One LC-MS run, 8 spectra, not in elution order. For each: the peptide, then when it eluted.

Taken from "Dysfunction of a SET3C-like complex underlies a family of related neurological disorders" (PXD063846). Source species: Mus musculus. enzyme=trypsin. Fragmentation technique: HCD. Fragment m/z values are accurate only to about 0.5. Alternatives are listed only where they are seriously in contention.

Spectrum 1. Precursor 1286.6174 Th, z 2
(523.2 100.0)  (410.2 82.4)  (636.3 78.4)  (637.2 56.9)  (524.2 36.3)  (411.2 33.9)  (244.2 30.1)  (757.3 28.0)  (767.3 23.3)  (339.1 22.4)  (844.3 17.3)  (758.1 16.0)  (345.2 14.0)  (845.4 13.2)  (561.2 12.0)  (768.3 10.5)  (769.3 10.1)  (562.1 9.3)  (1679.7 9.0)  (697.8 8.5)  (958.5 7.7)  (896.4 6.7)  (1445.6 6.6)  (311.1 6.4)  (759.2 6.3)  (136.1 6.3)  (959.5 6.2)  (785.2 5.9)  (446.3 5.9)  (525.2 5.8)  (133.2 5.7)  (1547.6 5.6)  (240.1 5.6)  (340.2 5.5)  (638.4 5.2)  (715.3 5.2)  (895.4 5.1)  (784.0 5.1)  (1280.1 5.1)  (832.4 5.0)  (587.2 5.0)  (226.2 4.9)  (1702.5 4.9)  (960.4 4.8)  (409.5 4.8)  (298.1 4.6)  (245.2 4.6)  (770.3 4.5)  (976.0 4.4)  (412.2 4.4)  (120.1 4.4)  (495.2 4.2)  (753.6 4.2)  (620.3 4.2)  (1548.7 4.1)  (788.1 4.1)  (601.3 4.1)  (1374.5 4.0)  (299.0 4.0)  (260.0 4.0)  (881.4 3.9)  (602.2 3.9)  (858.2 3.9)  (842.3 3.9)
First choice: (pyro)-QQVALLMQMTAEESANSPVDTTPK (prob. 0.99)
Annotated peaks: 226.2 -> y2-18 | 240.1 -> b2 | 244.2 -> y2 | 311.1 -> a3 | 339.1 -> b3 | 345.2 -> y3 | 410.2 -> b4 | 446.3 -> y4 | 495.2 -> a5 | 523.2 -> b5 | 524.2 -> b5+i | 561.2 -> y5 | 636.3 -> b6 | 757.3 -> y7 | 758.1 -> y7+i | 767.3 -> b7 | 768.3 -> b7+i | 844.3 -> y8 | 895.4 -> b8 | 958.5 -> y9 | 1374.5 -> y13 | 1445.6 -> y14
Eluted at 155.3 min

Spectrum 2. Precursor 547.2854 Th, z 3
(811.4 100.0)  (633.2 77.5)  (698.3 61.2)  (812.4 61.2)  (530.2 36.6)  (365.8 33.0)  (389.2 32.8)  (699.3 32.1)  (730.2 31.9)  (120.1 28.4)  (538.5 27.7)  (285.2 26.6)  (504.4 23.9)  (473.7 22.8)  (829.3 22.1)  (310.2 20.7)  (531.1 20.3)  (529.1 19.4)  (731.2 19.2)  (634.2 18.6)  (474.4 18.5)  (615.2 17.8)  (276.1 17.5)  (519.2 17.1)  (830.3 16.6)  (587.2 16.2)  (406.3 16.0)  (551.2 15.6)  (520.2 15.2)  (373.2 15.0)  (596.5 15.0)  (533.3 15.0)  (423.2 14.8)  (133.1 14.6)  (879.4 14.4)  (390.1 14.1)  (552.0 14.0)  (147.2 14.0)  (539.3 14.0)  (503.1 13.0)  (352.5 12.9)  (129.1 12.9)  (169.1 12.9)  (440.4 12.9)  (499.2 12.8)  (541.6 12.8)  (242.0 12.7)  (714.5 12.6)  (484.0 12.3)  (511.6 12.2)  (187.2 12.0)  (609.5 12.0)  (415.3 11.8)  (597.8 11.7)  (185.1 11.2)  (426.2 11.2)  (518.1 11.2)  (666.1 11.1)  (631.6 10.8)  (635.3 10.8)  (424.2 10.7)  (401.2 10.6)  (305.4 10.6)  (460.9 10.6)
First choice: M(ox)LQEDPVLFQLYK (prob. 0.99)
Annotated peaks: 129.1 -> y1-18 | 310.2 -> y2 | 365.8 -> b6(2+) | 389.2 -> b3 | 406.3 -> y6(2+) or b7-18(2+) | 415.3 -> b7(2+) | 423.2 -> y3 | 504.4 -> y8(2+) | 518.1 -> b4 | 551.2 -> y4 | 609.5 -> b10(2+) | 615.2 -> b5-18 | 633.2 -> b5 | 634.2 -> b5+i | 698.3 -> y5 | 699.3 -> y5+i | 730.2 -> b6 | 731.2 -> b6+i | 811.4 -> y6 | 812.4 -> y6+i | 829.3 -> b7
Eluted at 115.3 min

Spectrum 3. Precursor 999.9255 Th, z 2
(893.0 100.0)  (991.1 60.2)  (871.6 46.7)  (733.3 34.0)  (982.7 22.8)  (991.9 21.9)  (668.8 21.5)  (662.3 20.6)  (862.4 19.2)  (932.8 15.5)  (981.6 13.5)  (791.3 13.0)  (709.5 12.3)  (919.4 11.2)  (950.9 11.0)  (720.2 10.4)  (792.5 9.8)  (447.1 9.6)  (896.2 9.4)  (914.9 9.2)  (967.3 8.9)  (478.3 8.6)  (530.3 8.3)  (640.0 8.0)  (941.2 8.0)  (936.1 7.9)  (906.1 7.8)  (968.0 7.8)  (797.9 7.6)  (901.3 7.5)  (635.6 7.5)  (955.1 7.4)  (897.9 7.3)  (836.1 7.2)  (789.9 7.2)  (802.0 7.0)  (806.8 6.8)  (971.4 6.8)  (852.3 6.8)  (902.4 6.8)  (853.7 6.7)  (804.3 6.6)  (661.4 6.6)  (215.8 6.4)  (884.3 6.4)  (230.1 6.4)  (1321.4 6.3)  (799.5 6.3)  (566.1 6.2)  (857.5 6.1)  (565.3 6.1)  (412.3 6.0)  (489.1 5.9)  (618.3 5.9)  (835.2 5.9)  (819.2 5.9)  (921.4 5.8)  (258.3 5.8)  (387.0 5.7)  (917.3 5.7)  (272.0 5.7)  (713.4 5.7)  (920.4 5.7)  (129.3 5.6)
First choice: QEFEERMEEESQSQGR (prob. 0.99)
Annotated peaks: 230.1 -> a2 | 258.3 -> b2 | 387.0 -> b3-18 | 447.1 -> y4 | 662.3 -> y6 | 668.8 -> y11(2+) | 733.3 -> y12(2+) | 791.3 -> y7 | 797.9 -> y13(2+) | 819.2 -> b6 | 862.4 -> y14-18(2+) | 871.6 -> y14(2+) | 936.1 -> y15(2+) | 991.1 -> precursor-18(2+)
Eluted at 56.7 min

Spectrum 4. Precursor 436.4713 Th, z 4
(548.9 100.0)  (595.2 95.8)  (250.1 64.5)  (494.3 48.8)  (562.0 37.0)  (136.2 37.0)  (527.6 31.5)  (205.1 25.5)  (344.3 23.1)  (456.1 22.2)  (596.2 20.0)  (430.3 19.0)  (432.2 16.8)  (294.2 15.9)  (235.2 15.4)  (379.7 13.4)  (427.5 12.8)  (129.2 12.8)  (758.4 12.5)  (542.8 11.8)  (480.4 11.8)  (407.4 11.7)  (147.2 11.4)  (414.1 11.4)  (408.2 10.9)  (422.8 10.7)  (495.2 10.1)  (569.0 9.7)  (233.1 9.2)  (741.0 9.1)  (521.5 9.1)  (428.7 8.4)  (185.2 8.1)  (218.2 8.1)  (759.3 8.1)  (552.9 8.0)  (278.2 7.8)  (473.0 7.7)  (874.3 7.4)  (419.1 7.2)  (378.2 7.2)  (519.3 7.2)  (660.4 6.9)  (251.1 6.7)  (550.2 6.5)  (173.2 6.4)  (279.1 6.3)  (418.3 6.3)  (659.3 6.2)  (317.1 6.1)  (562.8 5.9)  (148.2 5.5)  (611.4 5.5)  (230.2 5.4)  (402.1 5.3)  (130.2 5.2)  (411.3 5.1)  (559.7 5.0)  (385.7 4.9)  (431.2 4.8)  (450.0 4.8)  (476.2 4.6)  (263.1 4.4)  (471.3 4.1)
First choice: VYDERKEESISLM(ox)K (prob. 0.99)
Annotated peaks: 129.2 -> y1-18 | 136.2 -> immonium Y | 147.2 -> y1 | 235.2 -> a2 | 263.1 -> b2 | 294.2 -> y2 | 378.2 -> b3 | 379.7 -> b9(3+) | 407.4 -> y3 | 432.2 -> precursor-18(4+) | 456.1 -> y11(3+) | 476.2 -> y4-18 | 494.3 -> y4 | 495.2 -> y4+i | 548.9 -> y13(3+) | 569.0 -> b9(2+) | 741.0 -> y12(2+)
Eluted at 47.2 min

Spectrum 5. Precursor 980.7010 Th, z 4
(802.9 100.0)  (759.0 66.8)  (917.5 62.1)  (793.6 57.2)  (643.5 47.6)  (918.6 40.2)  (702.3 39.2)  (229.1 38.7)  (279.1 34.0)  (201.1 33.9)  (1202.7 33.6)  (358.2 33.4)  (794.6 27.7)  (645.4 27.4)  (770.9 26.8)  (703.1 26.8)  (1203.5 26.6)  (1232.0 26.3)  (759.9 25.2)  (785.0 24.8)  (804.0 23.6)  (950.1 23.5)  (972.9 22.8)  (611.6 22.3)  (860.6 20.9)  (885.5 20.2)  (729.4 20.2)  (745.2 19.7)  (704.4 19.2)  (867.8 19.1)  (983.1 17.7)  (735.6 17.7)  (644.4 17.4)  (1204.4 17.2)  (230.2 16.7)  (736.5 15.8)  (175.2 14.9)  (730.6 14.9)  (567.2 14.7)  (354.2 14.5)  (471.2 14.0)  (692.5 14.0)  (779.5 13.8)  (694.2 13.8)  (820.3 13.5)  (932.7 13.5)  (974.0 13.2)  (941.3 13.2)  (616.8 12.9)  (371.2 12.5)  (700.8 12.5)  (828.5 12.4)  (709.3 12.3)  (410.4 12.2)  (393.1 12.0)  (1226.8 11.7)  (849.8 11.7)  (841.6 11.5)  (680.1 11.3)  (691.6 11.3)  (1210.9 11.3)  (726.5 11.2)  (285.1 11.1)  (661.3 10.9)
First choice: VEEITM(ox)REEVGNISILQENDFGDFGM(ox)DDREIMR (prob. 0.85); VEEITM(ox)REEVGNISILQENDFGDFGMDDREIM(ox)R (prob. 0.10)
Annotated peaks for the first candidate: 175.2 -> y1 | 201.1 -> a2 | 229.1 -> b2 | 358.2 -> b3 | 410.4 -> y6(2+) | 471.2 -> b4 | 567.2 -> b9(2+) | 616.8 -> b10(2+) | 643.5 -> y10(2+) | 645.4 -> b11(2+) | 700.8 -> y11(2+) | 702.3 -> b12(2+) | 704.4 -> y5 | 729.4 -> y12(2+) or y18-18(3+) | 735.6 -> y18(3+) | 759.0 -> b13(2+) | 860.6 -> y14(2+) | 917.5 -> y15(2+) | 972.9 -> y25(3+) or y16-18(2+) | 1202.7 -> y20(2+) | 1232.0 -> b21(2+)
Eluted at 116.8 min

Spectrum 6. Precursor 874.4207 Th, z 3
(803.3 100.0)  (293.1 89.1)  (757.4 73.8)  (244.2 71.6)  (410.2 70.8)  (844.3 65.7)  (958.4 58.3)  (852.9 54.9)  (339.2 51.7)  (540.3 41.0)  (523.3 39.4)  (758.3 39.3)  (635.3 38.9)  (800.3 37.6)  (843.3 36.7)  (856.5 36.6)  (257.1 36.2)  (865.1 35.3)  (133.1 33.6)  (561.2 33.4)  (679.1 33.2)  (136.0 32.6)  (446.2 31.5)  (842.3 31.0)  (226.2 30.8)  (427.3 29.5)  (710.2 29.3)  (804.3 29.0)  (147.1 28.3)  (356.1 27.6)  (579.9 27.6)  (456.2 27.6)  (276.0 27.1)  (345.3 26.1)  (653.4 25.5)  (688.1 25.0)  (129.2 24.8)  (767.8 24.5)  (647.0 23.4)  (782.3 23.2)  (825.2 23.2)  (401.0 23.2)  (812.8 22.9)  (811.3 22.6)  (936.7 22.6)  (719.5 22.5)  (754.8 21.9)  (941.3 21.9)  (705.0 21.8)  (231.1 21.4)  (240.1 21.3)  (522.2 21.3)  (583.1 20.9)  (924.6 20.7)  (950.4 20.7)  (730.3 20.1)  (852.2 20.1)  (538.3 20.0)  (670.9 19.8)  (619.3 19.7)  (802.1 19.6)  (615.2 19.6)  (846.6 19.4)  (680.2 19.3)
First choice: QQVALLM(ox)QM(ox)TAEESANSPVDTTPK (prob. 0.99)
Annotated peaks: 147.1 -> y1 | 226.2 -> y2-18 | 244.2 -> y2 | 257.1 -> b2 | 339.2 -> b3-17 | 345.3 -> y3 | 356.1 -> b3 | 427.3 -> b4 | 446.2 -> y4 | 522.2 -> b5-18 | 523.3 -> b5-17 | 540.3 -> b5 | 561.2 -> y5 | 635.3 -> b6-18 | 653.4 -> b6 | 688.1 -> y13(2+) | 757.4 -> y7 | 758.3 -> y7+i | 800.3 -> b7 | 844.3 -> y8 | 958.4 -> y9
Eluted at 86.9 min

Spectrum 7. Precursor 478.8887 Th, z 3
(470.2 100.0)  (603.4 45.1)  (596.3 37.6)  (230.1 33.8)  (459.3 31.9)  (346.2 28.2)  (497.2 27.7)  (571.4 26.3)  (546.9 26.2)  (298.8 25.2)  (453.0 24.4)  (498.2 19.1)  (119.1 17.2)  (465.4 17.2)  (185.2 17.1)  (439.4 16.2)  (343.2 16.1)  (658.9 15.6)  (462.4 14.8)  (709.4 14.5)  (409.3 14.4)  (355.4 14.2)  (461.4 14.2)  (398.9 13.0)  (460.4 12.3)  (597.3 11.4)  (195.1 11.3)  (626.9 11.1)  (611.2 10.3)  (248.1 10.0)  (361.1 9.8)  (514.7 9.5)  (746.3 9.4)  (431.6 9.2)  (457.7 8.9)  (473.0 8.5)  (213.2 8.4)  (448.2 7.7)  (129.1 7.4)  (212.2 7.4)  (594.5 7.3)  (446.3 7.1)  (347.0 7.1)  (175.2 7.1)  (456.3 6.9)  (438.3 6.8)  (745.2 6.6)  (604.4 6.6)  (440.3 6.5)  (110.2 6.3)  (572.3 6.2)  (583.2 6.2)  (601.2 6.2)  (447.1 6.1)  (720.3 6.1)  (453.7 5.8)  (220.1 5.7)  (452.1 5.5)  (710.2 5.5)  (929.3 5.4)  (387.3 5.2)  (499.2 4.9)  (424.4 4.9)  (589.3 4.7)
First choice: TQLVTM(ox)C(cam)HM(ox)GPK (prob. 0.98)
Annotated peaks: 110.2 -> immonium H | 129.1 -> y1-18 | 212.2 -> b2-18 | 230.1 -> b2 | 343.2 -> b3 | 346.2 -> b6(2+) | 448.2 -> y4 | 473.0 -> precursor-18(3+) | 497.2 -> y8(2+) | 546.9 -> y9(2+) | 596.3 -> b10(2+) | 603.4 -> y10(2+) | 745.2 -> y6
Eluted at 35.4 min

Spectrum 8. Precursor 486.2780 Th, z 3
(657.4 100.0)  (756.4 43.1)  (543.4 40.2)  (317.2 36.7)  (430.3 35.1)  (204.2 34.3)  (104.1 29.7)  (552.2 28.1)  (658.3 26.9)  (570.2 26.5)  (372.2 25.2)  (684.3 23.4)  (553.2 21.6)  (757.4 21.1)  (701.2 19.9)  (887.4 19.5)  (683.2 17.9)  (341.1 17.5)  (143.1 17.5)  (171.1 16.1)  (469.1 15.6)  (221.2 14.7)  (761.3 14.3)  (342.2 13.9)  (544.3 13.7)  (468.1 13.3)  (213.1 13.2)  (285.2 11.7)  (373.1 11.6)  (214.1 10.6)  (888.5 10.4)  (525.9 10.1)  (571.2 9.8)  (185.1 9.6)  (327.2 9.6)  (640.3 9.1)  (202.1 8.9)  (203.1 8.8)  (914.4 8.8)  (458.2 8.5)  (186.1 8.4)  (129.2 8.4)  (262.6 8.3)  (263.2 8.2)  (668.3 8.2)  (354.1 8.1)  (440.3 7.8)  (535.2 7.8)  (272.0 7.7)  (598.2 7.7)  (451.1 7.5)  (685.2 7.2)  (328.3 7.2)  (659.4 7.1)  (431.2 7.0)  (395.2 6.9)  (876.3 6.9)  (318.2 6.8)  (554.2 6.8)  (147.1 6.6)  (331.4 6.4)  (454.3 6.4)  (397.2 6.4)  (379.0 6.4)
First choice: VANSPTMVNLLLGK (prob. 0.99)
Annotated peaks: 104.1 -> immonium M | 143.1 -> a2 or b3(2+) | 147.1 -> y1 | 171.1 -> b2 | 204.2 -> y2 | 285.2 -> b3 | 317.2 -> y3 | 354.1 -> b4-18 | 372.2 -> b4 | 379.0 -> y7(2+) | 430.3 -> y4 | 431.2 -> y4+i | 451.1 -> b5-18 | 458.2 -> b9(2+) | 469.1 -> b5 | 543.4 -> y5 | 544.3 -> y5+i | 552.2 -> b6-18 | 570.2 -> b6 | 571.2 -> b6+i | 640.3 -> y6-17 | 657.4 -> y6 | 658.3 -> y6+i | 683.2 -> b7-18 | 701.2 -> b7 | 756.4 -> y7 | 757.4 -> y7+i | 887.4 -> y8 | 888.5 -> y8+i | 914.4 -> b9
Eluted at 112.6 min